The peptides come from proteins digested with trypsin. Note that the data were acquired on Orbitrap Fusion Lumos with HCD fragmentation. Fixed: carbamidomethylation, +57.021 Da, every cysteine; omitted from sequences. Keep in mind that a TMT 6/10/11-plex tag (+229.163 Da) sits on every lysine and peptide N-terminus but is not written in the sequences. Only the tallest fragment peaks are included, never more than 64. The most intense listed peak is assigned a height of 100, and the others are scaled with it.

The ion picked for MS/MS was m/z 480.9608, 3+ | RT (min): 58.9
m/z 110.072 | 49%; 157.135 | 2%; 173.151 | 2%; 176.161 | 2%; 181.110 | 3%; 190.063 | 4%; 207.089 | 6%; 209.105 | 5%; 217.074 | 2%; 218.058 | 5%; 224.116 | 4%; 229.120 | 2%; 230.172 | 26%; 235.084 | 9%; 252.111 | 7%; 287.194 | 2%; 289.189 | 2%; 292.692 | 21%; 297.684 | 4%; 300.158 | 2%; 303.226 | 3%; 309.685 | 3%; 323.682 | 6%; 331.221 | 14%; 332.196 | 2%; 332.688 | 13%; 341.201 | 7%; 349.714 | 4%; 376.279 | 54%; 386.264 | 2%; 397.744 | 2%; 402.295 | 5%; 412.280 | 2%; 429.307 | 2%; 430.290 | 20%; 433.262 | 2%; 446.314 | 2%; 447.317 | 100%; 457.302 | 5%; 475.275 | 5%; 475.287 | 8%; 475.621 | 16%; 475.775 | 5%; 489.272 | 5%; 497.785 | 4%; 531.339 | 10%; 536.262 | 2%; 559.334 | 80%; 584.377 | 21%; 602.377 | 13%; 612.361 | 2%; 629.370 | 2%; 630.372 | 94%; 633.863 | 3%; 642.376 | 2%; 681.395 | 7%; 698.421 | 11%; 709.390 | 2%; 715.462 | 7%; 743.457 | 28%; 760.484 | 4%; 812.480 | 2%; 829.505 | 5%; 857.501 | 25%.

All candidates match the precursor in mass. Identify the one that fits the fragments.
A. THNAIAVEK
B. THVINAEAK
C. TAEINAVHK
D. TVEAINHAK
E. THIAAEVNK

D fits best.

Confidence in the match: 0.99
Fragment ions:
H immonium: 110.07
internal HA-CO: 181.11
internal HA: 209.11
internal NH-CO: 224.12
internal VE: 229.12
intact tag: 230.17
internal NH: 252.11
y3²⁺: 292.69
internal VEA: 300.16
a1: 303.23
b1: 331.22
y4-NH3²⁺: 341.20
y4²⁺: 349.71
y1: 376.28
y5-NH3²⁺: 397.74
a2: 402.30
b2-H2O: 412.28
y2-H2O: 429.31
b2: 430.29
y6-NH3²⁺: 433.26
y2: 447.32
prec-NH3³⁺: 475.29
b7-NH3²⁺: 489.27
b7²⁺: 497.79
a3: 531.34
b3: 559.33
y3: 584.38
a4: 602.38
b4-H2O: 612.36
b4: 630.37
y4-NH3: 681.40
y4: 698.42
a5: 715.46
b5: 743.46
a6: 829.51
b6: 857.50